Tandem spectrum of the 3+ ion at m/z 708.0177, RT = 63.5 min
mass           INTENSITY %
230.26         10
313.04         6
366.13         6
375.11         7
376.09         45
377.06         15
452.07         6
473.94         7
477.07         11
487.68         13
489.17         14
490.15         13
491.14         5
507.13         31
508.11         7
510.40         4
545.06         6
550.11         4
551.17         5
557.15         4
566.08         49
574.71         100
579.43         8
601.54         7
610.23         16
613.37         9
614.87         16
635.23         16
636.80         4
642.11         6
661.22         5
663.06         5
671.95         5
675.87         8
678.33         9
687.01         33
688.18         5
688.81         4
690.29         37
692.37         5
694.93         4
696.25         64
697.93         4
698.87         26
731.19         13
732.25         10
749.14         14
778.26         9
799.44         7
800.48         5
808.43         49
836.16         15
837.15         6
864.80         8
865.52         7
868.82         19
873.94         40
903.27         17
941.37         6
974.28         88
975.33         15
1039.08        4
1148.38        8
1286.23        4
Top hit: [+229.1629]-NSGGWGDAPSQSNQMK[+229.1629] [secure, 99%]
Calculated mass: 2121.0315 Da
Precursor error: -0.1 ppm
Intensity explained: 65%
Cleavages seen: 10 of 15
Order not shown by the fragments: N1-G4, G6-D7, P9-S10
Peak identities: 375.11 = y4++; 376.09 = y1+; 377.06 = y1+ M+1; 487.68 = b8++; 489.17 = y2-H2O+; 507.13 = y2+; 508.11 = y2+ M+1; 545.06 = b4+; 574.71 = y8++; 579.43 = b10++; 610.23 = y9++; 635.23 = y3+; 678.33 = b12-H2O++; 687.01 = b12++; 696.25 = y11++; 731.19 = b5+; 749.14 = y4+; 808.43 = b14++; 836.16 = y5+; 837.15 = y5+ M+1; 864.80 = b15-H2O++; 873.94 = b15++; 903.27 = b7+; 974.28 = b8+; 975.33 = b8+ M+1; 1148.38 = y8+

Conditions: Organism of origin: Homo sapiens. Peptides were produced with trypsin as the protease. Mass spectrometer: Orbitrap Fusion Lumos. Fragmentation method: CID. MS2 resolution: low (0.5 m/z tolerance).